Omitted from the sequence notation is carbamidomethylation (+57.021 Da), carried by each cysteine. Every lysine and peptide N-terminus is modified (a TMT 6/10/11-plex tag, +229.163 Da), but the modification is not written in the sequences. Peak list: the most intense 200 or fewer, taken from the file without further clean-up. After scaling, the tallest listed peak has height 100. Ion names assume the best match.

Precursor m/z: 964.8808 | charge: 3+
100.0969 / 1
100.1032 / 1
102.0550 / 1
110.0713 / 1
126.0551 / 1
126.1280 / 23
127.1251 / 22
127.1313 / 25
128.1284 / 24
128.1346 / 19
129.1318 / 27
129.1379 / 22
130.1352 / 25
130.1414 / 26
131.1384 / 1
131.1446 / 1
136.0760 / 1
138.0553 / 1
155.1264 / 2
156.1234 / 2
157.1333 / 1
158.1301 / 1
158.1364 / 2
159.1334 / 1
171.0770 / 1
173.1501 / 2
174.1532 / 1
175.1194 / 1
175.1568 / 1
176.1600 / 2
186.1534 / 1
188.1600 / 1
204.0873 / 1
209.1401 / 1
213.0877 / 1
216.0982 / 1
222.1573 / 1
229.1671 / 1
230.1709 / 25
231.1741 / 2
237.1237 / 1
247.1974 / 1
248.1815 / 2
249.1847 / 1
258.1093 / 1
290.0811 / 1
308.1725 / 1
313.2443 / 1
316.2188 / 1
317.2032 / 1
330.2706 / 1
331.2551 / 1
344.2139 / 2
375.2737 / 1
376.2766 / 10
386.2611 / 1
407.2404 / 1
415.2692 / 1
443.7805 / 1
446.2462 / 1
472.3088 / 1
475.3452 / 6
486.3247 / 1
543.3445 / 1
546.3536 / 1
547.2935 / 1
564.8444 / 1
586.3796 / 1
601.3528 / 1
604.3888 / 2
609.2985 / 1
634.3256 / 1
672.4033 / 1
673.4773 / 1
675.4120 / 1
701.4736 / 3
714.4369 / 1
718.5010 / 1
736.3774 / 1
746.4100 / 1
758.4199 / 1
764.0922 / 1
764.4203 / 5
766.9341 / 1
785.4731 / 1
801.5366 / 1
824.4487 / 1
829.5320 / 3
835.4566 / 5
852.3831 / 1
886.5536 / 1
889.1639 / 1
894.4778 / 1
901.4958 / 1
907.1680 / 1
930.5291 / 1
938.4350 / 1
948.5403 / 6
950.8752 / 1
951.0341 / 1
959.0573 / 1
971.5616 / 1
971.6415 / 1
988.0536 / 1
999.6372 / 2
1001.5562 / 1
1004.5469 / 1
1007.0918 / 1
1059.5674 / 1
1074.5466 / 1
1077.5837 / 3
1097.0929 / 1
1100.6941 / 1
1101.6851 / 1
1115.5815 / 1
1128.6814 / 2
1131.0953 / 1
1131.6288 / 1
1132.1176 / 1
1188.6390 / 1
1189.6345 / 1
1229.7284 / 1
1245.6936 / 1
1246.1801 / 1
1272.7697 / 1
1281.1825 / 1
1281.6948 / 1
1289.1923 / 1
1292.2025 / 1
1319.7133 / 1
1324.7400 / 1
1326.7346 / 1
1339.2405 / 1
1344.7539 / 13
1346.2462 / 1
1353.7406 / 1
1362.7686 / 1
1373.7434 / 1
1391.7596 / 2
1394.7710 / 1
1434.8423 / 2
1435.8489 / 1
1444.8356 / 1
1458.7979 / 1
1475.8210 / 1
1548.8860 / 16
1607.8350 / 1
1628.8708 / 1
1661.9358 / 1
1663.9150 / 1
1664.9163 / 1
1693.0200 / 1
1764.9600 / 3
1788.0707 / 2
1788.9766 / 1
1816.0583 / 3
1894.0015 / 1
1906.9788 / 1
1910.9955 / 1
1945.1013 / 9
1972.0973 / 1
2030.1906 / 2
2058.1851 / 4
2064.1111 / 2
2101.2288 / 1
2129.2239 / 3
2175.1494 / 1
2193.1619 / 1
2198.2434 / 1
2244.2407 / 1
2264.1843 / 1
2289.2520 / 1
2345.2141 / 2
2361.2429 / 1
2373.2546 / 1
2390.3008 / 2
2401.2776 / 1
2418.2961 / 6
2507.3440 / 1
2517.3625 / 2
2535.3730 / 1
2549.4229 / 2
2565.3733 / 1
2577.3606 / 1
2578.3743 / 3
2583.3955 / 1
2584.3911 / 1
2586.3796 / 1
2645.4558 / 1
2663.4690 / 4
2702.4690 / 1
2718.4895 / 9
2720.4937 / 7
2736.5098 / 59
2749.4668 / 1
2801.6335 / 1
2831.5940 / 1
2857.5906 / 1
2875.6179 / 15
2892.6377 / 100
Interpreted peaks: 376.2766 (y1 +K) | 475.3452 (y2 +V) | 604.3888 (y3 +E) | 764.4203 (y4 +C) | 835.4566 (y5 +A) | 948.5403 (y6 +L) | 1077.5837 (y7 +E) | 1434.8423 (y8 +K) | 1548.8860 (y9 +N) | 1663.9150 (y10 +D) | 1764.9600 (y11 +T) | 1894.0015 (y12 +E) | 2064.1111 (y14 +GL) | 2549.4229 (y16 +KQ) | 344.2139 (b1 +N) | 701.4736 (b2 +K) | 829.5320 (b3 +Q) | 415.2692 (b3^2+) | 886.5536 (b4 +G) | 443.7805 (b4^2+) | 999.6372 (b5 +L) | 1128.6814 (b6 +E) | 564.8444 (b6^2+) | 1229.7284 (b7 +T) | 1344.7539 (b8 +D) | 1458.7979 (b9 +N) | 1816.0583 (b10 +K) | 1945.1013 (b11 +E) | 2058.1851 (b12 +L) | 2129.2239 (b13 +A) | 2289.2520 (b14 +C) | 2418.2961 (b15 +E) | 2517.3625 (b16 +V) | 586.3796 (y3-18) | 746.4100 (y4-18) | 930.5291 (y6-18) | 1059.5674 (y7-18) | 2175.1494 (y15-17) | 1326.7346 (b8-18) | 2401.2776 (b15-17) | 316.2188 (a1) | 673.4773 (a2) | 801.5366 (a3) | 971.6415 (a5) | 1788.0707 (a10) | 2030.1906 (a12) | 2101.2288 (a13) | 2390.3008 (a15) | 2892.6377 (p) | 543.3445 (internal KQG) | 601.3528 (internal NKE) | 714.4369 (internal NKEL) | 102.0550 (immonium E) | 230.1709 (cleaved tag) | 126.1280 (reporter) | 127.1251 (reporter) | 127.1313 (reporter) | 128.1284 (reporter) | 128.1346 (reporter) | 129.1318 (reporter) | 129.1379 (reporter) | 130.1352 (reporter) | 130.1414 (reporter) | 131.1384 (reporter) | 131.1446 (reporter) | 231.1741 (cleaved tag M+1) | 1435.8489 (y8 M+1) | 1664.9163 (y10 M+1)
Candidates:
* NKQGLETDNKELACEVK (99%)
Mods: only the fixed ones
Precursor error: +0.3 ppm
Backbone bonds with an ion: 16 of 16
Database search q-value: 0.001
Source protein: Myosin-10 (MYH10, P35580)
Organism: Homo sapiens

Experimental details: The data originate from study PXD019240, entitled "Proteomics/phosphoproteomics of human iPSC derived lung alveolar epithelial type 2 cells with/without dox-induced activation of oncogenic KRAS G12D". Organism: Homo sapiens. Experimental condition: strain: iPSC line with NKX2-1 GFP and SFTPC tdTomato reporters; material: iPSC-derived alveolar epithelial type 2 cells; genotype: doxycycline-inducible KRAS G12D in AAVS1; extract: whole proteome; tmt mix: doxycycline vs vehicle. Enzyme used for proteolysis: trypsin. Data acquired on Q Exactive HF-X. The software merged each recognised isotope cluster into one peak at charge 1.